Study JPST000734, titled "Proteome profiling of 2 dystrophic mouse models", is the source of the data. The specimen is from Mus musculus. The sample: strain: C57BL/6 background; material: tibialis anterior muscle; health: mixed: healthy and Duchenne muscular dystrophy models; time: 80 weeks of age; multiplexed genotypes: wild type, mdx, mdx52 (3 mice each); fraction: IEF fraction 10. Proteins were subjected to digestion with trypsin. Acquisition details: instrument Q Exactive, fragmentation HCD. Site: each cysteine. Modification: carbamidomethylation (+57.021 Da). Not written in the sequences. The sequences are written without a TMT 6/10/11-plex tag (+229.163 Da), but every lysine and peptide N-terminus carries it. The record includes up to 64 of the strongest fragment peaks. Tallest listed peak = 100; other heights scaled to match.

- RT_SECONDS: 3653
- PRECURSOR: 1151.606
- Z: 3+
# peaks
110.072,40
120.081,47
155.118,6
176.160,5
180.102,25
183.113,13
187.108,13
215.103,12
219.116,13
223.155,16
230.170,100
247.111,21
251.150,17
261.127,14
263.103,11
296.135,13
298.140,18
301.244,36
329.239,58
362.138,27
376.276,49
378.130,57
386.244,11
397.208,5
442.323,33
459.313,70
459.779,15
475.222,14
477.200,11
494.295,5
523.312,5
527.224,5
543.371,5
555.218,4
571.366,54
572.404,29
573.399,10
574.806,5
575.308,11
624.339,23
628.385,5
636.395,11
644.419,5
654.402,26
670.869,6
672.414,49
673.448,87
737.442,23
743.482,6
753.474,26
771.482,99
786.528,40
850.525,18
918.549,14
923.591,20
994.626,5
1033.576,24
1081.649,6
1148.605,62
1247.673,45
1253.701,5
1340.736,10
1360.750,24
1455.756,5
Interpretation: VLETVFDDVIM(ox)VDVLDSGDSAHLTLM(ox)K (99%)
Modifications: oxidation on M11 and oxidation on M26; Backbone bonds with an ion: 16 of 26; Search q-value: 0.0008; Protein match: Glycogenin-1 (Gyg1, Q9R062); Location: 50-76; Organism: Mus musculus; Neutral mass: 3451.796 Da; Residues the ladder does not order: M11-A21
Fragment matches:
- 230.170: tag ion
- 771.482: b5
- 673.448: y4-64
- 459.313: y2-64
- 1148.605: b8
- 329.239: b1
- 378.130: int FDD
- 571.366: b3
- 376.276: y1
- 672.414: b4
- 120.081: imm(F)
- 1247.673: b9
- 786.528: y5-64
- 110.072: imm(H)
- 301.244: a1
- 442.323: b2
- 362.138: int M(ox)VD
- 753.474: b5-18
- 654.402: b4-18
- 1360.750: b10
- 1033.576: b7
- 737.442: y4
- 247.111: int M(ox)V
- 923.591: y6-64
- 850.525: y5
- 251.150: int HL
- 223.155: int HL-28
- 261.127: int IM(ox)
- 475.222: int DVIM(ox)
- 918.549: b6
- 296.135: int SAH
- 187.108: int DV-28
- 219.116: int M(ox)V-28
- 215.103: int DV
- 263.103: int FD
- 477.200: int VFDD
- 636.395: y3
- 1340.736: y11-64
- 743.482: a5
- 644.419: a4
- 994.626: y7-64
- 523.312: y2
- 494.295: y6^2+
- 543.371: a3
- 1253.701: y10-64
- 1455.756: y12-64